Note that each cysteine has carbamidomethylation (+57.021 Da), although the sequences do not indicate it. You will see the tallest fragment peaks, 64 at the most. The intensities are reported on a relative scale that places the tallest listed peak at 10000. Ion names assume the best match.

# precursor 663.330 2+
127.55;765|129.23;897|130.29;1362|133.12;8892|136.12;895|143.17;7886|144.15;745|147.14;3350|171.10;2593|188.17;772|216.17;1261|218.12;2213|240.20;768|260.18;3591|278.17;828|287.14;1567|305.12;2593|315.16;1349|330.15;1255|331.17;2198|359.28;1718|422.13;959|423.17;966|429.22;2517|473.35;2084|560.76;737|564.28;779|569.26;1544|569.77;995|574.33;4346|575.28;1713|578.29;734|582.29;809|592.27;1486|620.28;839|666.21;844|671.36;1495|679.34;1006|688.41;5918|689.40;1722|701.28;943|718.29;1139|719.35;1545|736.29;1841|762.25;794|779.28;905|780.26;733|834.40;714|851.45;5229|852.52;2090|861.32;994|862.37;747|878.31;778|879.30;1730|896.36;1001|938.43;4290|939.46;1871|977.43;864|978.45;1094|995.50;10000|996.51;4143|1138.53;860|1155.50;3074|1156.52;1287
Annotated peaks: y1 +K at 147.14; y2 +I at 260.18; y3 +V at 359.28; y4 +N at 473.35; y5 +T at 574.33; y6 +N at 688.41; y7 +Y at 851.45; y8 +S at 938.43; y9 +G at 995.50; y10 +C at 1155.50; y10^2 at 578.29; b2 +GL at 171.10; b3 +C at 331.17; y6-NH3 at 671.36; y7-NH3 at 834.40; y9-NH3 at 978.45; y10-NH3 at 1138.53; b6-H2O at 620.28; a2 at 143.17; imm(Y) at 136.12; y5 M+1 at 575.28; y6 M+1 at 689.40; y7 M+1 at 852.52; y8 M+1 at 939.46; y9 M+1 at 996.51; y10 M+1 at 1156.52
Best hit: GLCGSYNTNVIK, probability 99%
Mods: only the fixed ones; Calculated monoisotopic mass: 1324.6445 Da; Share of listed intensity explained: 59%; Bonds covered: 10 of 11; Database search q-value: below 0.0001; Source protein: ATP synthase gamma chain (atpG, Q112Z7); Observed mass: 1324.645 Da

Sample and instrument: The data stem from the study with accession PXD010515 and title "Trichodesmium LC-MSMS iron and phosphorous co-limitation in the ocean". The origin of the sample is Trichodesmium erythraeum IMS101. Experimental condition: strain: IMS101. Proteolysis: trypsin. Acquisition was done on Orbitrap Fusion. Low-resolution MS/MS; allow 0.5 m/z on fragment masses.